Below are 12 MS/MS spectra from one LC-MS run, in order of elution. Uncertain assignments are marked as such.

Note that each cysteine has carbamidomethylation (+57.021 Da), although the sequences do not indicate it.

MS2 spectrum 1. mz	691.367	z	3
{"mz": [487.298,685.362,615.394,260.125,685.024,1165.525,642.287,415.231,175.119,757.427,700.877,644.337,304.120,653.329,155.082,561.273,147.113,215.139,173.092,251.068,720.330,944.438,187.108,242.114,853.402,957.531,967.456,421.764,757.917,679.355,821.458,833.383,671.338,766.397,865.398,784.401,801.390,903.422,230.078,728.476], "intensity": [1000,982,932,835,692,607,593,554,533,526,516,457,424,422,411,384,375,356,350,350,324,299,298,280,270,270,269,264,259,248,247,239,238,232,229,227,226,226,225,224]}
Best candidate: EANDKLINSEDNLKAQIR at M+1 - 99%
PTMs: none | Observed mass: 2071.079 Da (M+1 peak)
Matched peaks: 173.09 is a2; 175.12 is y1; 230.08 is int. ND; 421.76 is y7++; 487.30 is y4; 615.39 is y5; 644.34 is y11++; 653.33 is b6-H2O; 671.34 is b6; 685.02 is p-H2O+++; 685.36 is p-NH3+++; 700.88 is y12++; 720.33 is b13-NH3++; 728.48 is y6; 757.43 is y13++; 821.46 is y14++

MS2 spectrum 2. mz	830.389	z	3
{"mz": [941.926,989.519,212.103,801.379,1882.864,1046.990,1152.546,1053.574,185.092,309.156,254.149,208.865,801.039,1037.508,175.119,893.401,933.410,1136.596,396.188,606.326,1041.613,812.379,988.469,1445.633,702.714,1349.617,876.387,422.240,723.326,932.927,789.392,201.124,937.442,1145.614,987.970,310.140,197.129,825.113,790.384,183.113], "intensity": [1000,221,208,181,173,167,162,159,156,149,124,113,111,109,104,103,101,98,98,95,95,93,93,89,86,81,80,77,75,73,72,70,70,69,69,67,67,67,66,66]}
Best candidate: SPPNPLPPDQPDSNQDEKRDEL at M+1 - 60%
Observed mass: 2488.145 Da (M+1 peak)
Matched peaks: 185.09 is b2; 212.10 is int. PN; 254.15 is a3; 309.16 is int. PPN; 310.14 is int. PPD; 396.19 is b4; 422.24 is int. PNPL; 606.33 is b6; 723.33 is y12++; 893.40 is y15++; 932.93 is y16-H2O++; 933.41 is y16-NH3++; 941.93 is y16++; 1046.99 is y18++; 1152.55 is y20++; 1445.63 is y12; 1882.86 is y16

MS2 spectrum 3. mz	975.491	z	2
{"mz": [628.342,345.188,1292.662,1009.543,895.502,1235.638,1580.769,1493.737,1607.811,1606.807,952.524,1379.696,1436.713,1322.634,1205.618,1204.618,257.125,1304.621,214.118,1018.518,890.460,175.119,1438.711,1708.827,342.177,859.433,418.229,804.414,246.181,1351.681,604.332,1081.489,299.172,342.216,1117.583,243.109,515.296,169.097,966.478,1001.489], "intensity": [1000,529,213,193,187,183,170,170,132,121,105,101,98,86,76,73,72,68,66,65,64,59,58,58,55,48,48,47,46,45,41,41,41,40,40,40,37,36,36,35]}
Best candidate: GAIGASGGSGPEGGPGLP[+15.9949]GLP[+15.9949]GR - 75%
Observed mass: 1948.967 Da
Matched peaks: 175.12 is y1; 299.17 is b4; 345.19 is y3; 515.30 is y5; 628.34 is y6; 895.50 is y9; 952.52 is y10; 966.48 is p-H2O++; 1009.54 is y11; 1235.64 is y13; 1292.66 is y14; 1304.62 is b17-H2O; 1322.63 is b17; 1379.70 is y15; 1436.71 is y16; 1493.74 is y17; 1580.77 is y18; 1708.83 is y20

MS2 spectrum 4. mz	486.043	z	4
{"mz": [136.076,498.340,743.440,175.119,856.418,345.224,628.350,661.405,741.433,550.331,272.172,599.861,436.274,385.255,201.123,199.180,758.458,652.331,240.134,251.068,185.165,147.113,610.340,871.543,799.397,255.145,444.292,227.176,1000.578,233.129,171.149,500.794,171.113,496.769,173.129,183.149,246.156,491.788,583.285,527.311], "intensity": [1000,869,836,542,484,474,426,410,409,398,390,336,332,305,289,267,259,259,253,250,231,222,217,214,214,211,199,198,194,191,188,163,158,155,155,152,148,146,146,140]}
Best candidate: KPLGMTLVVEKGELVVAR at M+2 - 99%
PTMs: none | Observed mass: 1940.143 Da (M+2 peak)
Matched peaks: 171.11 is int. LG; 175.12 is y1; 246.16 is y2; 255.15 is b5-H2O++; 345.22 is y3; 436.27 is y8++; 444.29 is y4; 491.79 is y9-H2O++; 500.79 is y9++; 550.33 is y10++; 599.86 is y11++; 610.34 is b6-H2O; 628.35 is b6; 741.43 is b7; 743.44 is y7; 871.54 is y8; 1000.58 is y9

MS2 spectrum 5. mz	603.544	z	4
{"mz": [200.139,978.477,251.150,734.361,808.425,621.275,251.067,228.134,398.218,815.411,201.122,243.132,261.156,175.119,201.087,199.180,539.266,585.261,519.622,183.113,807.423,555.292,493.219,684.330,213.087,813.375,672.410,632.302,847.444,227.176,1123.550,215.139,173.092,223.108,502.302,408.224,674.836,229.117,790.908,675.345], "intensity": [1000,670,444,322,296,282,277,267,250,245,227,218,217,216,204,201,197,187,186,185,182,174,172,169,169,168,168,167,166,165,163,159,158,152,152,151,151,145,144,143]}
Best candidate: LHFLTADGDHLQFTEEFFNK at M+2 - 90%
PTMs: none | Observed mass: 2410.147 Da (M+2 peak)
Matched peaks: 251.15 is b2; 261.16 is y2; 398.22 is b3; 408.22 is y3; 555.29 is y4; 674.84 is b12++; 684.33 is y5; 813.38 is y6

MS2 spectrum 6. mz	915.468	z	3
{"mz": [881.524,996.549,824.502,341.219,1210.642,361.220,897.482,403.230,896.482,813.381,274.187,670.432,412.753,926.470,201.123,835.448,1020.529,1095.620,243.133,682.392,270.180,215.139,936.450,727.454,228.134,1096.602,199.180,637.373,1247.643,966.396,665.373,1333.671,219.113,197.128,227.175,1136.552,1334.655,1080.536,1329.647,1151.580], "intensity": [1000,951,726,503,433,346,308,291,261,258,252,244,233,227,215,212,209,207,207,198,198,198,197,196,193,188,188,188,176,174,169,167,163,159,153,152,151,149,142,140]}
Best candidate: LINLGGNPTDSSYTVDVDGPGPLVSVR at M+2 - 85%
PTMs: none | Observed mass: 2743.382 Da (M+2 peak)
Matched peaks: 199.18 is a2; 201.12 is int. TV; 227.18 is b2; 228.13 is int. IN; 274.19 is y2; 341.22 is b3; 361.22 is y3; 412.75 is y8++; 665.37 is b7-NH3; 670.43 is y6; 682.39 is b7; 727.45 is y7; 824.50 is y8; 881.52 is y9; 996.55 is y10; 1095.62 is y11; 1136.55 is y23-NH3++; 1151.58 is b12-H2O; 1210.64 is y12

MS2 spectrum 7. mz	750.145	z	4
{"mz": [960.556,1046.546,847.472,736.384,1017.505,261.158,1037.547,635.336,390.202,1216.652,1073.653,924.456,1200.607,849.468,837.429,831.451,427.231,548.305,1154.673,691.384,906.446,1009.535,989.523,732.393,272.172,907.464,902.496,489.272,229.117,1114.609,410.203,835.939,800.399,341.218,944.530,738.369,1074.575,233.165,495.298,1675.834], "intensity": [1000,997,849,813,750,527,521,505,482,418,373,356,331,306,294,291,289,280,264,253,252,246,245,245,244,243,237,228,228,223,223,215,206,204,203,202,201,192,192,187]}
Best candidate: FSSRPYVSLYFNTIKDDILTSSTVNK at M+2 - 90%
PTMs: none | Observed mass: 2996.551 Da (M+2 peak)
Matched peaks: 229.12 is int. DI; 261.16 is y2; 548.31 is y5; 635.34 is y6; 736.38 is y7; 738.37 is b6; 831.45 is y8-H2O; 837.43 is b7; 849.47 is y8; 906.45 is b8-H2O; 924.46 is b8; 944.53 is y9-H2O; 1017.51 is b17++; 1037.55 is b9; 1200.61 is b10; 1675.83 is b14

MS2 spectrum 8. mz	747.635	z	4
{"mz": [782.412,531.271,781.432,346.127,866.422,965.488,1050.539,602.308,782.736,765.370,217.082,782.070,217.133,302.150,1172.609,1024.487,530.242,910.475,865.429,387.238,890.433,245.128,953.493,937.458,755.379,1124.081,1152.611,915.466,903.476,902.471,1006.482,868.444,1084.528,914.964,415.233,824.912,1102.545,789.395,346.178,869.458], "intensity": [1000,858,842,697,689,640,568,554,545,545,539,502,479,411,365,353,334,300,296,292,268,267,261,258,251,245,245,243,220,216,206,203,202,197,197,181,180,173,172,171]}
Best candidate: TDEIAIPFGITVDFDTVNKEPHSATLR at M+1 - 90%
PTMs: none | Observed mass: 2986.511 Da (M+1 peak)
Matched peaks: 217.08 is b2; 302.15 is int. PFG; 346.13 is b3; 415.23 is int. IPFG; 530.24 is b5; 781.43 is y7; 782.07 is y21+++; 865.43 is y15++; 910.48 is y8; 914.96 is y16++; 915.47 is y16++ 13C; 965.49 is y17++; 1050.54 is y19++; 1124.08 is y20++; 1152.61 is y10; 1172.61 is y21++

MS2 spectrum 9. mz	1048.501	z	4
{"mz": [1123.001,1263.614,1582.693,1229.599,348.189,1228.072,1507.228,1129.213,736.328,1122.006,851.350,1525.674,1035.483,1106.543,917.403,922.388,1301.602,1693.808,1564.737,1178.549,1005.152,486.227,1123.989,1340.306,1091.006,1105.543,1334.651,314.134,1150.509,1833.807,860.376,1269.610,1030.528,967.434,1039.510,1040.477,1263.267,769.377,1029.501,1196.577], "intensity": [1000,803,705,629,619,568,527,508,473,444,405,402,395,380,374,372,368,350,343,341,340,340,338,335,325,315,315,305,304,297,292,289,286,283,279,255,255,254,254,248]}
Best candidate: ATETTSTIASVDPAKFDVIFYVGGHGPMFDLADCEVSNK at M+1 - 99%
PTMs: only the fixed ones | Observed mass: 4189.975 Da (M+1 peak)
Matched peaks: 348.19 is y3; 486.23 is b5-H2O; 736.33 is y6; 851.35 is y7; 860.38 is y15++; 917.40 is y17++; 922.39 is y8; 1005.15 is y27+++; 1035.48 is y9; 1039.51 is b20-NH3++; 1105.54 is y30+++; 1122.01 is y20++; 1129.21 is y31+++; 1150.51 is y10; 1178.55 is y21++; 1228.07 is y22++; 1229.60 is y34+++; 1263.27 is y35+++; 1507.23 is y27++; 1525.67 is y13; 1564.74 is y28++; 1582.69 is y14; 1833.81 is y17

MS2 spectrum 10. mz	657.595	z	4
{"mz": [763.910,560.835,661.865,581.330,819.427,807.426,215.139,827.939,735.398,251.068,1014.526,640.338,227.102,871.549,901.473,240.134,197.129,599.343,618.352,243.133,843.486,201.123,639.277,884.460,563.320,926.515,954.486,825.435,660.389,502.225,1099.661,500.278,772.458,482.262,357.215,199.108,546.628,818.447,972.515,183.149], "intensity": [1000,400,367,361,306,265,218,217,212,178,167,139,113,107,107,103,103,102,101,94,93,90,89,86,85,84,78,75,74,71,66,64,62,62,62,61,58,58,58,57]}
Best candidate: ELEKVPEFQGFSDFLATFPLRR at M+1 - 90%
PTMs: none | Observed mass: 2626.351 Da (M+1 peak)
Matched peaks: 197.13 is int. VP; 199.11 is int. PE-CO; 215.14 is a2; 227.10 is int. PE; 243.13 is b2; 357.22 is int. EKV; 482.26 is b4-H2O; 500.28 is b4; 560.84 is y9++; 581.33 is b5-H2O; 599.34 is b5; 618.35 is y10++; 661.87 is y11++; 735.40 is y12++; 763.91 is y13++; 807.43 is b7-H2O; 819.43 is y14-NH3++; 825.44 is b7; 827.94 is y14++; 843.49 is y7-NH3; 901.47 is y15++; 954.49 is b8-H2O; 972.52 is b8; 1014.53 is y17++

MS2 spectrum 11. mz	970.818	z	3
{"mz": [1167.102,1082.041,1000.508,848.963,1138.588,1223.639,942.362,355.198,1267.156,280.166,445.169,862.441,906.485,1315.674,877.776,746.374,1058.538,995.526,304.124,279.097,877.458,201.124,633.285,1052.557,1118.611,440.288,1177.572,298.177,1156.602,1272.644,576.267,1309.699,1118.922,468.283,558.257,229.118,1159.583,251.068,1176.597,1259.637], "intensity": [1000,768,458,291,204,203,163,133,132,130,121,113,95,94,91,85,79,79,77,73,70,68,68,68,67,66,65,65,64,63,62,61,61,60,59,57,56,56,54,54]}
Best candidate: YDPSIGIYGMDFYVVLGRPGFSVAER at M+2 - 90%
PTMs: none | Observed mass: 2909.432 Da (M+2 peak)
Matched peaks: 201.12 is int. SI; 279.10 is b2; 280.17 is int. PSI-H2O; 298.18 is int. PSI; 355.20 is int. PSIG; 445.17 is b4-H2O; 468.28 is int. PSIGI; 558.26 is b5-H2O; 576.27 is b5; 633.29 is b6; 746.37 is b7; 848.96 is y15++; 862.44 is y8; 877.46 is y24+++; 906.49 is y16++; 1000.51 is y18++; 1058.54 is y10-NH3; 1082.04 is y19++; 1138.59 is y20++; 1167.10 is y21++; 1223.64 is y22++; 1267.16 is y23++; 1315.67 is y24++

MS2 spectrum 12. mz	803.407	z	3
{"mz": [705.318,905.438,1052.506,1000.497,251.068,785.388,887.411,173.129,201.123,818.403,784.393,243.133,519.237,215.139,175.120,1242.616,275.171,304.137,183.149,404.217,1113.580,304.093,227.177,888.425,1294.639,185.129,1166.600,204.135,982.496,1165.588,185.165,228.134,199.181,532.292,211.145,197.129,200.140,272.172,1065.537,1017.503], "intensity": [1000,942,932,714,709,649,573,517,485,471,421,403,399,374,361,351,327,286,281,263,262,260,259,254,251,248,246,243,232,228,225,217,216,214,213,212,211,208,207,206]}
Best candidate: IAQETQSELLELFSIWDEAGK at M+1 - 99%
PTMs: none | Observed mass: 2407.199 Da (M+1 peak)
Matched peaks: 173.13 is int. SI-CO; 185.13 is b2; 199.18 is int. LL-CO; 201.12 is int. SI; 204.14 is y2; 215.14 is int. EL-CO; 227.18 is int. LL; 243.13 is int. EL; 275.17 is y3; 404.22 is y4; 519.24 is y5; 705.32 is y6; 818.40 is y7; 887.41 is b8; 905.44 is y8; 982.50 is b9-H2O; 1000.50 is b9; 1052.51 is y9; 1113.58 is b10; 1165.59 is y10; 1166.60 is y10 13C; 1242.62 is b11; 1294.64 is y11

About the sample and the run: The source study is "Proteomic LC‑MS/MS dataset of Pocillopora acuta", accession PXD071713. The sample originates from Pocillopora acuta. Sample details: material: whole larvae (pool of 10); time: planula larva. Cleaved with trypsin. The spectra come from Q Exactive HF, and fragmentation was by HCD.